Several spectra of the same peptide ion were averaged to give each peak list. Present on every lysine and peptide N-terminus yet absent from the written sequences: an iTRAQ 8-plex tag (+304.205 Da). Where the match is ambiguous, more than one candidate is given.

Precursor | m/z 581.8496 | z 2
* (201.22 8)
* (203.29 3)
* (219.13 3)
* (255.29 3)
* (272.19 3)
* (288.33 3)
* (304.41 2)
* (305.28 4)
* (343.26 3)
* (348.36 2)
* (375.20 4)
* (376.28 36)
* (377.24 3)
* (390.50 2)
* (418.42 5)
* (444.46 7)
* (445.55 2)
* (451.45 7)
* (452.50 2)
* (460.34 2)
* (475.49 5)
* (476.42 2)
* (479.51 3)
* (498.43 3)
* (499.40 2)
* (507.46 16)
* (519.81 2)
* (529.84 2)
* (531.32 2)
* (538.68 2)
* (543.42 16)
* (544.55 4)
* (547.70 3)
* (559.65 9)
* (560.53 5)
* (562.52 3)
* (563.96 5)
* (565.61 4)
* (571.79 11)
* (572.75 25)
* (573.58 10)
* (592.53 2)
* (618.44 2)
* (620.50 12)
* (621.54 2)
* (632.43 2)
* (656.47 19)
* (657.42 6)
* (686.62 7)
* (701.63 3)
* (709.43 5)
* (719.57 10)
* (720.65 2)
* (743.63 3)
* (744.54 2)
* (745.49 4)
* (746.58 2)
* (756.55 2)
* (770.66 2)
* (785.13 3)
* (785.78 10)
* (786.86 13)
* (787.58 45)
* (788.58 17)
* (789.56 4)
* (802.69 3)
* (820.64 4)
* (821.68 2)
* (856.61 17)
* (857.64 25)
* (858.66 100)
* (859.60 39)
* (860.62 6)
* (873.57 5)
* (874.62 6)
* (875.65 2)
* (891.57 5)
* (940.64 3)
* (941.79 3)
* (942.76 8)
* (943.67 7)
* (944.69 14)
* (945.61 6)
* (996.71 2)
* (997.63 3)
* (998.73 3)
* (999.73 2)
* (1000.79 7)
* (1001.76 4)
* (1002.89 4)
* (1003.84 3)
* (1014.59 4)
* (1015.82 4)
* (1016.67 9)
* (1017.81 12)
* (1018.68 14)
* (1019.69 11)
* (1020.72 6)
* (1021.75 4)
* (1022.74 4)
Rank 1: AMIVTAPR (99%)
Modifications: only the fixed ones
Chemical formula: C44[13C]7H91N14[15N]O13S
Calculated monoisotopic mass: 1161.6847 Da
Matched intensity: 32%
Protein match: Ribonuclease TUDOR 1 (TSN1, Q8VZG7)
Location: 802-809
Organism: Arabidopsis thaliana
Order not fixed by the main ion series: P7-R8
Ion assignments: 255.29: y2-NH3; 343.26: y3; 348.36: a1; 376.28: b1; 377.24: b1 isotope; 444.46: y4; 445.55: y4 isotope; 507.46: b2; 543.42: y5; 544.55: y5 isotope; 572.75: precursor-H2O++; 592.53: a3; 620.50: b3; 621.54: b3 isotope; 656.47: y6; 657.42: y6 isotope; 701.63: b4-H2O; 719.57: b4; 720.65: b4 isotope; 787.58: y7; 788.58: y7 isotope; 820.64: b5; 821.68: b5 isotope; 891.57: b6

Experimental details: Organism of origin: Arabidopsis thaliana. Acquired with CID fragmentation. Fragment tolerance: 0.5 m/z.